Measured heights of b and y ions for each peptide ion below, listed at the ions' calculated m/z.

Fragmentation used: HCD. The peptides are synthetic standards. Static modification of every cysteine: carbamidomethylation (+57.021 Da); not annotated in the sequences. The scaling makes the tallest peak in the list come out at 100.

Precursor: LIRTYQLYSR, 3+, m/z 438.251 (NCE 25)
	425.214 (100) y3
	538.298 (90) y4
	543.788 (78) y8++
	600.330 (55) y9++
	775.446 (42) b6
	647.388 (31) b5
	262.151 (23) y2
	388.227 (22) b6++
	666.357 (14) y5
	213.111 (7) y3++
	888.530 (7) b7
	175.119 (6) y1
	227.175 (6) b2
	269.653 (5) y4++
	484.324 (5) b4
	324.197 (4) b5++
	383.277 (3) b3
	444.769 (2) b7++

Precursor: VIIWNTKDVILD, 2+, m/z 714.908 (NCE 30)
	213.160 (100) b2
	247.129 (70) y2
	970.536 (66) b8
	1069.604 (47) b9
	1182.688 (29) b10
	326.244 (25) b3
	1103.573 (21) y9
	917.494 (17) y8
	1216.657 (12) y10
	485.771 (11) b8++
	803.451 (8) y7
	512.323 (7) b4
	702.403 (6) y6
	626.366 (5) b5
	727.414 (4) b6
	134.045 (3) y1
	360.213 (3) y3
	535.306 (2) b9++
	855.509 (2) b7

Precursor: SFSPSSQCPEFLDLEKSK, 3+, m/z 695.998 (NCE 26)
	882.927 (100) y15++
	926.443 (73) y16++
	926.925 (73) b16++
	235.108 (37) b2
	322.140 (19) b3
	834.401 (16) y14++
	790.885 (8) y13++
	1205.641 (8) y10
	719.393 (7) y6
	604.366 (5) y5
	683.340 (5) y11++
	832.477 (5) y7
	362.240 (4) y3
	603.324 (4) y10++
	979.546 (4) y8
	1365.672 (3) y11
	490.277 (2) y8++
	491.282 (2) y4
	747.369 (2) y12++
	147.113 (1) y1
	234.145 (1) y2

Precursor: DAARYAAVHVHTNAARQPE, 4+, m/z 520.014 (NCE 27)
	611.647 (100) b17+++
	630.316 (88) y11++
	469.569 (75) b13+++
	630.994 (75) y17+++
	245.113 (62) y2
	596.305 (62) b11++
	600.310 (62) y5
	671.347 (62) y6
	493.248 (50) b14+++
	719.347 (50) b7
	529.273 (38) y4
	679.850 (38) y12++
	148.060 (25) y1
	420.546 (25) y11+++
	443.723 (25) y8++
	478.241 (25) b9++
	561.786 (25) y10++
	568.961 (25) b16+++
	648.310 (25) b6
	715.368 (25) y13++
	785.390 (25) y7
	818.416 (25) b8
	187.071 (12) b2
	324.659 (12) b6++
	360.177 (12) b7++
	431.555 (12) b12+++